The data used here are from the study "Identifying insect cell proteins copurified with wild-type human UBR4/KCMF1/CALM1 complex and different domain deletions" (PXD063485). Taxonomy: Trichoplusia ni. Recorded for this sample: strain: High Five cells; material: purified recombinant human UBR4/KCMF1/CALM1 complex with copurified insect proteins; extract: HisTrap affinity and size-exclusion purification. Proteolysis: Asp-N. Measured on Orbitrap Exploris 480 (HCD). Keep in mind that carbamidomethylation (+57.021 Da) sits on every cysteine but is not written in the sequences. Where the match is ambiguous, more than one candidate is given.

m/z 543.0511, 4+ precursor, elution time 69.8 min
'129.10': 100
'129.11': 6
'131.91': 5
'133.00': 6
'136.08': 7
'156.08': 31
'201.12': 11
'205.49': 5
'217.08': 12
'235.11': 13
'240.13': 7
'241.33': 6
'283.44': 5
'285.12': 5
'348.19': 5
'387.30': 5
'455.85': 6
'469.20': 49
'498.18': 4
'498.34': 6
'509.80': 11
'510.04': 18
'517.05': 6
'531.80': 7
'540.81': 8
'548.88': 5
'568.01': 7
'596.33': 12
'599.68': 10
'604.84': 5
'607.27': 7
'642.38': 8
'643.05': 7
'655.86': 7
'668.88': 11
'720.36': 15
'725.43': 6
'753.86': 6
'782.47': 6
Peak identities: 156.08 is y1 +H, 285.12 is y2 +E, 469.20 is y4 +PS, 235.11 is y4^2, 540.81 is y9^2, 604.84 is y10^2 +Q, 668.88 is y11^2 +K, 725.43 is y12^2 +I, 599.68 is y15^3 +AYL, 642.38 is y16^3 +K, 607.27 is b5, 720.36 is b6 +L, 531.80 is y9-18^2, 596.33 is y10-17^2, 217.08 is a2, 348.19 is internal AYL, 498.34 is internal KQIK, 136.08 is immonium Y
Possible identities:
* DEKAYLIKQIKELKPSEH (very strong, 99%)
Formula: C98H161N25O30
Theoretical neutral mass: 2168.1841 Da
Precursor neutral mass: 2168.175 Da